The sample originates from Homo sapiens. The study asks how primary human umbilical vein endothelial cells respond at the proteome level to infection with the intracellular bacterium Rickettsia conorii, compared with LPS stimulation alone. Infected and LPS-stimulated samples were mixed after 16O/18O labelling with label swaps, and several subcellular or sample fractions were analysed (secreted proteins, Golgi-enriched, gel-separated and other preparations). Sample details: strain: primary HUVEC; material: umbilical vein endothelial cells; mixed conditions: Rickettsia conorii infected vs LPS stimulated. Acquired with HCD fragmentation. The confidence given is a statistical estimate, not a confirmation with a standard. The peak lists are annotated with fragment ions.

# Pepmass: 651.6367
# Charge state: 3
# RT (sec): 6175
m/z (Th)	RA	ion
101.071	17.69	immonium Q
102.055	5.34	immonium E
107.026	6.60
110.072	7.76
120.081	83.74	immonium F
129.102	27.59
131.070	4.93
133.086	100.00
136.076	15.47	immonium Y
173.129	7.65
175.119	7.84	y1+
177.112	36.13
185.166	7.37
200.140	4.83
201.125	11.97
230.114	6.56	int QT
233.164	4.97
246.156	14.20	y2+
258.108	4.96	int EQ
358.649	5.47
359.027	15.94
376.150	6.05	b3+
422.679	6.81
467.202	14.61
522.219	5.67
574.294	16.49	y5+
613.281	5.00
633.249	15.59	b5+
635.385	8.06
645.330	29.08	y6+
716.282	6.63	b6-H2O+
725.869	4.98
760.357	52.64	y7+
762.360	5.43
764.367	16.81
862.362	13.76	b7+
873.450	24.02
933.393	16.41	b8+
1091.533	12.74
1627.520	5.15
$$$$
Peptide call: PYDEQTQAFIDAAQEAR (confidence 0.99)
PTMs: none
Calculated monoisotopic mass: 1951.8912 Da
Error: -1.5 ppm
Matched intensity: 47%
Backbone bonds with an ion: 9 of 16
Source protein: Glucosidase 2 subunit beta (PRKCSH, P14314)
Species: Homo sapiens